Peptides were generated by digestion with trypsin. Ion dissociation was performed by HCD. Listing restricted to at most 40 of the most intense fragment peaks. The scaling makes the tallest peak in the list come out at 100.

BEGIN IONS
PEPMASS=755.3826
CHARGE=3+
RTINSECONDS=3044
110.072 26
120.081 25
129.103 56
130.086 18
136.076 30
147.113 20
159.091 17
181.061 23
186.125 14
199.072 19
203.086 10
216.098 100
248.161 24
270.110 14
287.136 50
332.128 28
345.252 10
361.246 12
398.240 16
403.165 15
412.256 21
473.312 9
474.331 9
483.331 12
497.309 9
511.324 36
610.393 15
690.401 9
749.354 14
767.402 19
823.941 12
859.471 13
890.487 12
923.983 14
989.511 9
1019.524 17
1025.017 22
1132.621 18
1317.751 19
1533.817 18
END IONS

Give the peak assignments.
- 216.098: b2+
- 129.103: y1-H2O+
- 287.136: b3+
- 332.128: AME internal
- 248.161: y2+
- 1025.017: y19++
- 147.113: y1+
- 767.402: y14++
- 1317.751: y12+
- 199.072: b2-NH3+
- 1132.621: y10+
- 1533.817: y14+
- 130.086: y1-NH3+
- 1019.524: y9+
- 403.165: AMEA internal
- 186.125: GK internal
- 270.110: b3-NH3+
- 923.983: y17++
- 859.471: y16++
- 823.941: y15++
- 361.246: y3+
- 890.487: y8+
- 203.086: AM internal
- 690.401: y6+
- 989.511: y18++
- 474.331: y4+

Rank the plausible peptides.
SQAMEAISEGKLEEASELLTK - almost certain

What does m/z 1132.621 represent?
The peak at m/z 1132.621 is the ion y10+, which here means the last 10 residues (LEEASELLTK), charge 1+.